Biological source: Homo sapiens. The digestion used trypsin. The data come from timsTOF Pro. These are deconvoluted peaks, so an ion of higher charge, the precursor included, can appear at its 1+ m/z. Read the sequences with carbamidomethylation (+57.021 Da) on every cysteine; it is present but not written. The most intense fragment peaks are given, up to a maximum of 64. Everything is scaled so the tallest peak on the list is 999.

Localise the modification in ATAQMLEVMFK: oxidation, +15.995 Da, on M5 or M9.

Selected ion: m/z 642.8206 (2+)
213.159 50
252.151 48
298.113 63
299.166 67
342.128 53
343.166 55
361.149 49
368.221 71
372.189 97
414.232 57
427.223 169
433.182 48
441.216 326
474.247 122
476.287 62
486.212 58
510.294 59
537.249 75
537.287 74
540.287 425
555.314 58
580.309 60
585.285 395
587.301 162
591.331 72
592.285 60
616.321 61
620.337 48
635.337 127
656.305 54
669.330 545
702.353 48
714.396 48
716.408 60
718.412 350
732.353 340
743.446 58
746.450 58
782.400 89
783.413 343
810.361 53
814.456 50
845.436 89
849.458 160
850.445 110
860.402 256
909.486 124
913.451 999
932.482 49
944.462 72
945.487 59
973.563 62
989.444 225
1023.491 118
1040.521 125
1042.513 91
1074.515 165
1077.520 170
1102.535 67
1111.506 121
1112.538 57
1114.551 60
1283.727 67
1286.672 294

Supporting ion data: y3 at 441.216, y4 at 540.287 and y5 at 669.330. Fit: M9, not M5. The site is M9, that is, ATAQMLEVM[Oxidation]FK.

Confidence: 0.99
Marked peaks: y3 +M[Oxidation]FK (441.216), y4 +V (540.287), y5 +E (669.330), y6 +L (782.400), y7 +M (913.451), y9 +AQ (1112.538), b4 (372.189), b6 +ML (616.321), y4-CH4SO (476.287), y6-CH4SO (718.412), y7-CH4SO (849.458), y8-H2O (1023.491)